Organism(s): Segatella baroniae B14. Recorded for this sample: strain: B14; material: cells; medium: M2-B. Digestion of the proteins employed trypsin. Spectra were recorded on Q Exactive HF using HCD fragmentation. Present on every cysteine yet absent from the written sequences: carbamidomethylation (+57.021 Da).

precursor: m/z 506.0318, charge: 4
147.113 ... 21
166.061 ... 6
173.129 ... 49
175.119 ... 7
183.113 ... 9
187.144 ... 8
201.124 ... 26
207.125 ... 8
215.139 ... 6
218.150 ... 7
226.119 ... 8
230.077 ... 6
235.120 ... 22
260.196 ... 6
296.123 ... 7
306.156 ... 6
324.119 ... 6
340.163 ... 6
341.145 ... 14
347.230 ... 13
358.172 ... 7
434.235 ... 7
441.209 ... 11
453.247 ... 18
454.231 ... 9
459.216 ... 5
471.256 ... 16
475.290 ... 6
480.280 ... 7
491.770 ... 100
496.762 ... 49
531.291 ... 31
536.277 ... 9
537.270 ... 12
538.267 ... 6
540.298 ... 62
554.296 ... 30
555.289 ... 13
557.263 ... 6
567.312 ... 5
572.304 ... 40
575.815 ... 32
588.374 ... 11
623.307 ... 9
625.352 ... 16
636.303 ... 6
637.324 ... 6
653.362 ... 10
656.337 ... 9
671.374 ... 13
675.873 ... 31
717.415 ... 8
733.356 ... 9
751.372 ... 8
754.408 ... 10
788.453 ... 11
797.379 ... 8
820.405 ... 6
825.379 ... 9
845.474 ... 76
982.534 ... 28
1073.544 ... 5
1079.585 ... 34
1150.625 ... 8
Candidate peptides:
#1 NDKLTVTVAPHGAELQSIK (prob. 0.99)
Chemical formula: C88H149N25O29; Theoretical neutral mass: 2020.0953 Da; Matched intensity: 77%; Backbone bonds with an ion: 17 of 18; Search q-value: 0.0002; Taxon: Segatella baroniae
Fragment matches: 147.113 is y1, 173.129 is internal TV-CO, 183.113 is internal TV-H2O, 187.144 is internal LT-CO, 201.124 is internal TV, 207.125 is internal PH-CO, 215.139 is internal LT, 230.077 is b2, 235.120 is internal PH, 260.196 is y2, 306.156 is internal APH, 340.163 is b3-H2O, 341.145 is b3-NH3, 347.230 is y3, 358.172 is b3, 453.247 is b4-H2O, 454.231 is b4-NH3, 471.256 is b4, 475.290 is y4, 491.770 is y9^2+, 531.291 is y10-H2O^2+, 540.298 is y10^2+, 554.296 is b5-H2O, 572.304 is b5, 575.815 is y11^2+, 588.374 is y5, 625.352 is y12^2+, 653.362 is b6-H2O, 671.374 is b6, 675.873 is y13^2+, 717.415 is y6, 754.408 is b7-H2O, 788.453 is y7, 845.474 is y8, 982.534 is y9, 1079.585 is y10, 1150.625 is y11